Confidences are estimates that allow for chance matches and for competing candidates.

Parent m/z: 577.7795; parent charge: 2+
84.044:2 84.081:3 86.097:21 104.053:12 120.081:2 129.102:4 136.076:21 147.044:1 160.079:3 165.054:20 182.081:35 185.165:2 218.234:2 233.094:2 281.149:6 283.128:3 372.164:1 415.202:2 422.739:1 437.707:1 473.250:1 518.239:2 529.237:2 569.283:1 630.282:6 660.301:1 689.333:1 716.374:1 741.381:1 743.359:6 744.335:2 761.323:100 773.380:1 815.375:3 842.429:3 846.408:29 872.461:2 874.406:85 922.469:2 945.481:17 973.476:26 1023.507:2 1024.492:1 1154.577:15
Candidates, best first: {"MTERQDLVY": 0.99}
Theoretical neutral mass: 1153.5438 Da | Error: +0.6 ppm | Bond coverage: 6 of 8 | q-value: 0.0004 | Measured neutral mass: 1153.544 Da | Order not shown by the fragments: E3-R4, Q5-D6
Labelled peaks:
84.044 2 imm E-H2O
84.081 3 unassigned
86.097 21 imm L/I
104.053 12 imm M
120.081 2 unassigned
129.102 4 unassigned
136.076 21 imm Y
147.044 1 unassigned
160.079 3 unassigned
165.054 20 unassigned
182.081 35 y1
185.165 2 unassigned
218.234 2 unassigned
233.094 2 b2
281.149 6 y2
283.128 3 unassigned
372.164 1 b6-H2O++
415.202 2 unassigned
422.739 1 unassigned
437.707 1 b7++
473.250 1 unassigned
518.239 2 b4
529.237 2 internal ERQD
569.283 1 unassigned
630.282 6 unassigned
660.301 1 unassigned
689.333 1 unassigned
716.374 1 unassigned
741.381 1 unassigned
743.359 6 unassigned
744.335 2 unassigned
761.323 100 b6
773.380 1 unassigned
815.375 3 unassigned
842.429 3 unassigned
846.408 29 a7
872.461 2 unassigned
874.406 85 b7
922.469 2 y7
945.481 17 a8
973.476 26 b8
1023.507 2 y8
1024.492 1 unassigned
1154.577 15 unassigned

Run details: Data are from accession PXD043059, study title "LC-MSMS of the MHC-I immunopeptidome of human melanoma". The analysed material came from Homo sapiens. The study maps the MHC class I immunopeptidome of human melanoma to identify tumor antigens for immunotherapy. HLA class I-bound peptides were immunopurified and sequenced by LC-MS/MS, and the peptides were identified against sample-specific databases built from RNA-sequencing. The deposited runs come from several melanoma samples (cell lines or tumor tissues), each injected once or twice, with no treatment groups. Recorded for this sample: extract: MHC class I immunoprecipitated peptides. Enzyme field: none; sample not digested. What were the spectra measured on? orbitrap.